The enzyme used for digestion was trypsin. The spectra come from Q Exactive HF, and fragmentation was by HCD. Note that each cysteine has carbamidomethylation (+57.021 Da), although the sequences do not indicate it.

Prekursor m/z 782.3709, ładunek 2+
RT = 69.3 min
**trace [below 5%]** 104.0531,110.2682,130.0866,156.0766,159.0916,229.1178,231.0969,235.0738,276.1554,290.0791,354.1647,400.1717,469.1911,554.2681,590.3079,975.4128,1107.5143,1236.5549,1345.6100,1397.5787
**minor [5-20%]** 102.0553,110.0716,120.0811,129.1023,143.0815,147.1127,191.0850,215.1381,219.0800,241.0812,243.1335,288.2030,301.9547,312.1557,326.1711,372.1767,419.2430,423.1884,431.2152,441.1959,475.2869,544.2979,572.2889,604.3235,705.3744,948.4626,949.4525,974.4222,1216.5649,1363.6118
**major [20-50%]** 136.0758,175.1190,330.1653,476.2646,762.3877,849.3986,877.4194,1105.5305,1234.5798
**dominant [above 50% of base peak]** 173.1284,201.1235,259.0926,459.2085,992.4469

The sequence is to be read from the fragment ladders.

The precursor at m/z 782.3709 with charge 2+ has a neutral mass of 1562.727 Da.

y-ion series, C-terminus onward, starting at 19.018 (water plus a proton):
y1 175.1190: +156.1012 = R
y2 288.2030: +113.0840 = L/I
y3 419.2430: +131.0400 = M
y4 476.2646: +57.0216 = G
y5 604.3235: +128.0589 = Q
y6 705.3744: +101.0509 = T
y7 762.3877: +57.0133 = G
y8 877.4194: +115.0317 = D
y9 992.4469: +115.0275 = D
y10 1105.5305: +113.0836 = L/I
y11 1234.5798: +129.0493 = E
y12 1363.6118: +129.0320 = E
What is left from the last y ion to MH+: 200.12 = a gap that could be L/I + S, or T + V

In the b series, reading runs from the N-terminus and begins at a proton (1.007):
b2 201.1235: +200.1162 = a gap that could be L/I + S, or T + V
b3 330.1653: +129.0418 = E
b4 459.2085: +129.0432 = E
b5 572.2889: +113.0804 = L/I

What the steps support is <gap 200.1162>EELDDGTQGMLR; they leave the rest open. I and L are not distinguished.

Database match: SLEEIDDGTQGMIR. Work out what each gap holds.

200.1162 = SL (calculated 200.116)
Whole peptide: calculated 1562.725 Da, measured 1562.727.

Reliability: confident
Assigned peaks: 102.0553 imm. E, 104.0531 imm. M, 173.1284 a2+, 175.1190 y1+, 201.1235 b2+, 215.1381 LE-CO internal, 229.1178 ID internal, 231.0969 EE-CO internal, 241.0812 EE-H2O internal, 243.1335 LE internal, 259.0926 EE internal, 288.2030 y2+, 312.1557 b3-H2O+, 330.1653 b3+, 354.1647 LEE-H2O internal, 372.1767 LEE internal, 419.2430 y3+, 431.2152 a4+, 441.1959 b4-H2O+, 459.2085 b4+, 476.2646 y4+, 544.2979 a5+, 572.2889 b5+, 604.3235 y5+, 705.3744 y6+, 762.3877 y7+, 877.4194 y8+, 975.4128 y9-NH3+, 992.4469 y9+, 1105.5305 y10+, 1216.5649 y11-H2O+, 1234.5798 y11+, 1345.6100 y12-H2O+, 1363.6118 y12+